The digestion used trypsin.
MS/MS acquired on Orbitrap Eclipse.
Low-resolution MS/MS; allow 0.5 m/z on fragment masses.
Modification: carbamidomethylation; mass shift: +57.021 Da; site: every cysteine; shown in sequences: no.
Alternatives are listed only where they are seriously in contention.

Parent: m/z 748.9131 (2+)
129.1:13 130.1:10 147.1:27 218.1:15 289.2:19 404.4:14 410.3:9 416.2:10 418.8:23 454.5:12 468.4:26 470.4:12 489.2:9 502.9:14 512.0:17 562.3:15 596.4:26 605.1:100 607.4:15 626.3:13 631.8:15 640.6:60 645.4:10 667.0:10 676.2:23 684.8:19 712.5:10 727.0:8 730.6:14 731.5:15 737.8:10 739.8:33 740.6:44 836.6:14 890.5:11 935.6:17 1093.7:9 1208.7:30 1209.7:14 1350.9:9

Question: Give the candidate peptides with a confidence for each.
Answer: RSLLHTQVSADAAK, confident, 99%

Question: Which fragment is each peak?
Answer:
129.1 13 a1+ or y1-H2O+
130.1 10 unassigned
147.1 27 y1+
218.1 15 y2+
289.2 19 y3+
404.4 14 y4+
410.3 9 unassigned
416.2 10 unassigned
418.8 23 b7++
454.5 12 unassigned
468.4 26 b8++
470.4 12 b4+
489.2 9 unassigned
502.9 14 unassigned
512.0 17 b9++
562.3 15 y6+
596.4 26 unassigned
605.1 100 b11++
607.4 15 b5+
626.3 13 unassigned
631.8 15 unassigned
640.6 60 b12++
645.4 10 unassigned
667.0 10 unassigned
676.2 23 unassigned
684.8 19 unassigned
712.5 10 unassigned
727.0 8 unassigned
730.6 14 unassigned
731.5 15 unassigned
737.8 10 unassigned
739.8 33 parent-H2O++
740.6 44 unassigned
836.6 14 b7+
890.5 11 y9+
935.6 17 b8+
1093.7 9 b10+
1208.7 30 b11+
1209.7 14 b11+ M+1
1350.9 9 unassigned

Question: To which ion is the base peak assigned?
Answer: Identity of m/z 605.1: b11++ - the first 11 residues (RSLLHTQVSAD), charge 2+.

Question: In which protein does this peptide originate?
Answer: Uncharacterized protein (TGME49_250820, A0A125YIE5), residues 1055 to 1068.

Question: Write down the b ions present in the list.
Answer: b4, b5, b7, b8, b9, b10, b11 and b12.